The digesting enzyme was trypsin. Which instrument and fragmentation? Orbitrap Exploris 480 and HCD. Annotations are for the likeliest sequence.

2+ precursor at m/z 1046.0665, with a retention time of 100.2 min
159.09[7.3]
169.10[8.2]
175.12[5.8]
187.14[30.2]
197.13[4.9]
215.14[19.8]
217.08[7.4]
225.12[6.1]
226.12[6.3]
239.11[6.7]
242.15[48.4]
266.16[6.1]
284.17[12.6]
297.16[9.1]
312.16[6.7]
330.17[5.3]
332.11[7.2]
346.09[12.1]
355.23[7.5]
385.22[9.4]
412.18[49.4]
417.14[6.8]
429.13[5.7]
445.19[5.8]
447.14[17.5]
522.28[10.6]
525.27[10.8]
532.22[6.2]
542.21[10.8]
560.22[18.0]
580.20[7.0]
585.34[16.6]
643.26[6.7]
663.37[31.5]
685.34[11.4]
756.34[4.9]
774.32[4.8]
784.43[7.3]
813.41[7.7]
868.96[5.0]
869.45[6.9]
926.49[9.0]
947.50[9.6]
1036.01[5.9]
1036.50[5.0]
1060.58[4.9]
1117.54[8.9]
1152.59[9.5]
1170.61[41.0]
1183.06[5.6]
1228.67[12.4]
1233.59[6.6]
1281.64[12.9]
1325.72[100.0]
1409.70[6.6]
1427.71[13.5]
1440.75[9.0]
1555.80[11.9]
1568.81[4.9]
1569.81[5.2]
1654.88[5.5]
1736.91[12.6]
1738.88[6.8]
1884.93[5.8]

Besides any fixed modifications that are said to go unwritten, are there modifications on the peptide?
No modification to report.

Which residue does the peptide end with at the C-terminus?
R = arginine.

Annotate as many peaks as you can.
175.12 → y1
225.12 → b2-NH3
226.12 → int PAG
242.15 → b2
297.16 → int AQP
355.23 → b3
412.18 → int PAGAD
585.34 → y5
663.37 → y12++
784.43 → y7
868.96 → y17++
869.45 → y17++ isotope
947.50 → y8
1060.58 → y9
1228.67 → y11
1325.72 → y12
1440.75 → y13
1568.81 → y15
1569.81 → y15 isotope
1736.91 → y17

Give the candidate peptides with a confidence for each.
LQLPAGADPPALYAQPALER (confidence 99%)

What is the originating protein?
long-chain-fatty-acid--CoA ligase (A0A8R2DK44), residues 649 to 668 (shared; other genes: 3).

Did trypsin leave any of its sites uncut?
There are none.

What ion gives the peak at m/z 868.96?
m/z: 868.96 | Ion: y17++ | Description: the last 17 residues (PAGADPPALYAQPALER), charge 2+